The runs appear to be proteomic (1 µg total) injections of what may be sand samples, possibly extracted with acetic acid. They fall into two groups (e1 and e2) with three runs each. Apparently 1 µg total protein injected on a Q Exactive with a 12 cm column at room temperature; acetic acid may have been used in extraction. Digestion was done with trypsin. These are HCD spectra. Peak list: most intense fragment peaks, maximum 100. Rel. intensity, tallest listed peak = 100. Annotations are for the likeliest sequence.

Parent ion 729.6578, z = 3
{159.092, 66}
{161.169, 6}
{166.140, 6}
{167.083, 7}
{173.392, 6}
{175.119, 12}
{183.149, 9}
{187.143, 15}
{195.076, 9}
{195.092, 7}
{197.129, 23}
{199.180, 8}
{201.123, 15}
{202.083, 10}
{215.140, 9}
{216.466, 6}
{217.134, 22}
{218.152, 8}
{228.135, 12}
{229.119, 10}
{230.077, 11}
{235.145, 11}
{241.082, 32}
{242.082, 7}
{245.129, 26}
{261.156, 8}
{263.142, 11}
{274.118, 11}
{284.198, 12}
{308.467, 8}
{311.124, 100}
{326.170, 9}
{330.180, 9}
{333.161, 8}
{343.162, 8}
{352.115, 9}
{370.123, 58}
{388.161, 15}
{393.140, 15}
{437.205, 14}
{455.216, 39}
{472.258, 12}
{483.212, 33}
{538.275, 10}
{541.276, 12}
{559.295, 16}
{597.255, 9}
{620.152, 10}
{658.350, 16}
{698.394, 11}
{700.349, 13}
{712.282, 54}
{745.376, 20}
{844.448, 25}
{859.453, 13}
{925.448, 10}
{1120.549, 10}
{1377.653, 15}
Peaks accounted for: 311.124: y2 +YE, 241.082: b2 +[-17.0265]-QE, 370.123: b3 +E, 483.212: b4 +I, 597.255: b5 +N, 712.282: b6 +D, 352.115: b3-H2O, 455.216: a4, 343.162: internal IND, 388.161: internal NSW, 393.140: internal NDY, 472.258: internal PFIN, 159.092: imm W
Top candidate: [-17.0265]-QEEINDYASPFINSWVYE
Confidence: strong
Next best: none found
Modified residues: cyclisation to pyroglutamate on the N-terminus | Elemental formula: C101H135N21O34 | Mass error: +1.6 ppm | Share of listed intensity explained: 46% | Cleavages seen: 6 of 17 | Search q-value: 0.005 | Precursor neutral mass: 2185.952 Da